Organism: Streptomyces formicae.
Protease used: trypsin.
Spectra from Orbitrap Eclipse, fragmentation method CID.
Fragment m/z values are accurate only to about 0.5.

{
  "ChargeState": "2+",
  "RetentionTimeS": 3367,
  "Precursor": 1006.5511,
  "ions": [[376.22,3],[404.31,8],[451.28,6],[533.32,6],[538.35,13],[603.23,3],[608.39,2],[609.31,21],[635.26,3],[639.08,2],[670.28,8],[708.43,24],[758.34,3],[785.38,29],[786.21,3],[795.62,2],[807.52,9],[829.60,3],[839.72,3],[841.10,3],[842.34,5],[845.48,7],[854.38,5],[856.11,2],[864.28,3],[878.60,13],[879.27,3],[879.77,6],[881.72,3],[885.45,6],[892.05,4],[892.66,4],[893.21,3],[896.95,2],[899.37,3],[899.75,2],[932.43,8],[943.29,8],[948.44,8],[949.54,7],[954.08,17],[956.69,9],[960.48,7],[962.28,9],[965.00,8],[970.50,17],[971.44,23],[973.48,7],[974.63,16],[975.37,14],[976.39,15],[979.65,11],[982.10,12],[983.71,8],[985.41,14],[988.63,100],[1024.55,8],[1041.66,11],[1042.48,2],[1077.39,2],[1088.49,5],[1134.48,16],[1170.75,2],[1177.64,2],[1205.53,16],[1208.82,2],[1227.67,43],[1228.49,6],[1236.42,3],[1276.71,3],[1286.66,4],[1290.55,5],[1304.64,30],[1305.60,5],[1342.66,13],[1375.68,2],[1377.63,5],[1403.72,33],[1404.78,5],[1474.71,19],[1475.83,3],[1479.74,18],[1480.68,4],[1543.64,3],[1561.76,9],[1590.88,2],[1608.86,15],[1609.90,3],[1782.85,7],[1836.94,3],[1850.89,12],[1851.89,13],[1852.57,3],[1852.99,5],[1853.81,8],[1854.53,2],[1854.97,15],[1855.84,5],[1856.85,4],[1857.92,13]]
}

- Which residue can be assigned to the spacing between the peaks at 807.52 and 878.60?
  Spacing 71.08 -> alanine (A), residue mass 71.04.

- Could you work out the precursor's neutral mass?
  The calculation (m/z − 1.00728) × 2 returns 2011.088 Da.

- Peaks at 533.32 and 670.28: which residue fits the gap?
  The distance between the peaks is 136.96, which fits the residue mass of histidine (H), 137.06.

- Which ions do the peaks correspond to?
  y1	451.28
y2	538.35
y3	609.31
y4	708.43
y5	807.52
y6	878.60
y7	1041.66
y8	1170.75
y9	1227.67
y10	1342.66
y11	1479.74
y12	1608.86
b1	404.31
b2	533.32
b3	670.28
b4	785.38
b5	842.34
b6	971.44
b7	1134.48
b8	1205.53
b9	1304.64
b10	1403.72
b11	1474.71
b12	1561.76
y7-NH3	1024.55
b9-H2O	1286.66
a1	376.22
a10	1375.68
b4 M+1	786.21
y7 M+1	1042.48
y9 M+1	1228.49
b9 M+1	1305.60
b10 M+1	1404.78
b11 M+1	1475.83
y11 M+1	1480.68
y12 M+1	1609.90

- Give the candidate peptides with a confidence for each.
  (+304.21)-VEHDGEYAVVASK(+304.21), 99%

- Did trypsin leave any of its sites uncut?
  Missed cleavages: none.